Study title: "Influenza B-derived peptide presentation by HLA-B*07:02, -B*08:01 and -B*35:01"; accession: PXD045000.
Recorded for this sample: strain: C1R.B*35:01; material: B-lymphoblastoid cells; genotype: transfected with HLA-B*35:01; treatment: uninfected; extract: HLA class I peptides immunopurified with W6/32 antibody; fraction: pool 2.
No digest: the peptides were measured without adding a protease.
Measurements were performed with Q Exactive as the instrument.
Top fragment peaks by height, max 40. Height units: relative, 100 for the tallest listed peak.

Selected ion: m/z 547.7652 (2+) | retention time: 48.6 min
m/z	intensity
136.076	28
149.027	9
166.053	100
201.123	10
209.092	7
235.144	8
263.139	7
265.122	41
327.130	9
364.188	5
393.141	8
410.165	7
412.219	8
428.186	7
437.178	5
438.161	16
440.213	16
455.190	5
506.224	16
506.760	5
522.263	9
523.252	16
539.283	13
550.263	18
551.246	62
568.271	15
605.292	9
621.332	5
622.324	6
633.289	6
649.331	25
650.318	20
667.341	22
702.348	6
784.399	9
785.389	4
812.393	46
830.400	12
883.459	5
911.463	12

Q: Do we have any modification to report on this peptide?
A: Yes; oxidation on M9.

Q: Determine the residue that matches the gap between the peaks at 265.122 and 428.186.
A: The gap amounts to 163.064; the matching residue is tyrosine (Y) at residue mass 163.063.

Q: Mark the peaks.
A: 166.053 = y1, 265.122 = y2, 428.186 = y3, 455.190 = b4, 568.271 = b5, 667.341 = b6, 830.400 = b7, 201.123 = y2-CH4SO, 364.188 = y3-CH4SO, 209.092 = b2-NH3, 437.178 = b4-H2O, 438.161 = b4-NH3, 550.263 = b5-H2O, 551.246 = b5-NH3, 649.331 = b6-H2O, 650.318 = b6-NH3, 812.393 = b7-H2O, 911.463 = b8-H2O, 235.144 = int. VY-CO, 263.139 = int. VY, 327.130 = int. PDN, 440.213 = int. PDNI, 539.283 = int. PDNIV, 702.348 = int. PDNIVY, 136.076 = imm Y

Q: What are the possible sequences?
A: QPDNIVYVM(+15.99) [very high, 99%]

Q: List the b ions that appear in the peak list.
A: b4, b5, b6 and b7.

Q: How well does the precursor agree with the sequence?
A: The calculated m/z comes out at 547.7630, for an error of +4.1 ppm.